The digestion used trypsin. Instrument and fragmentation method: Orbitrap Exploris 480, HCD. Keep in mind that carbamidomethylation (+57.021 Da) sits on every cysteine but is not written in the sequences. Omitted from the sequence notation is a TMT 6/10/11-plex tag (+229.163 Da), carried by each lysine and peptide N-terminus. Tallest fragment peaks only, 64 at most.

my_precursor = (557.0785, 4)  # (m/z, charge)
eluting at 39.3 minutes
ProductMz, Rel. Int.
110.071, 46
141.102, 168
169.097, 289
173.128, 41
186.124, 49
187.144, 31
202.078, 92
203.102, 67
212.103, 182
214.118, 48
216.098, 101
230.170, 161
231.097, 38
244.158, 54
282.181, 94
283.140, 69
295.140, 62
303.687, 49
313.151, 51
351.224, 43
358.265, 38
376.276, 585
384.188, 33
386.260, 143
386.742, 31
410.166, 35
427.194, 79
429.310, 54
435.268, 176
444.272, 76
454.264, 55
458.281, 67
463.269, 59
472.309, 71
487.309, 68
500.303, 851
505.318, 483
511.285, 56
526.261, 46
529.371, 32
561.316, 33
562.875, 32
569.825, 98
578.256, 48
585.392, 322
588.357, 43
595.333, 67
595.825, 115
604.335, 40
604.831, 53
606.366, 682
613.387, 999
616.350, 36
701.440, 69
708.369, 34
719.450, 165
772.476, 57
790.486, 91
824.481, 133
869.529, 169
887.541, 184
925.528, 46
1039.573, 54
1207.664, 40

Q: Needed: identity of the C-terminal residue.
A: Residue: lysine (K).

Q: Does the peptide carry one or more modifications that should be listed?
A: Modifications to report: none.

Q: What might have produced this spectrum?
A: GVNLPNTNVSLPALTEK 0.99

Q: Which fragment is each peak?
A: 613.387 b4, 500.303 b3, 606.366 y3, 376.276 y1, 505.318 y2, 585.392 a4, 169.097 int PA, 887.541 y6, 212.103 int PN, 435.268 y6-H2O++, 869.529 y6-H2O, 141.102 int PA-CO, 719.450 y4, 230.170 cleaved tag, 386.260 b2, 824.481 b6, 216.098 int NT, 282.181 int LPA, 790.486 y5, 427.194 int PNTN, 444.272 y6++, 472.309 a3, 701.440 y4-H2O, 487.309 y2-H2O, 203.102 int TE-CO, 295.140 int PNT-H2O, 772.476 y5-H2O, 1039.573 b8, 244.158 y2-H2O++, 313.151 int PNT, 303.687 y3++, 186.124 int VN-CO, 214.118 int VN, 526.261 int PNTNV, 925.528 b7, 351.224 y4-H2O++, 588.357 y3-H2O, 1207.664 b10-H2O, 358.265 a2, 231.097 int TE, 386.742 y5-H2O++

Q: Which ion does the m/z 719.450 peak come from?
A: The peak at m/z 719.450 belongs to y4, i.e. the last 4 residues (LTEK), charge 1+.

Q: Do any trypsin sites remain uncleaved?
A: No missed cleavages.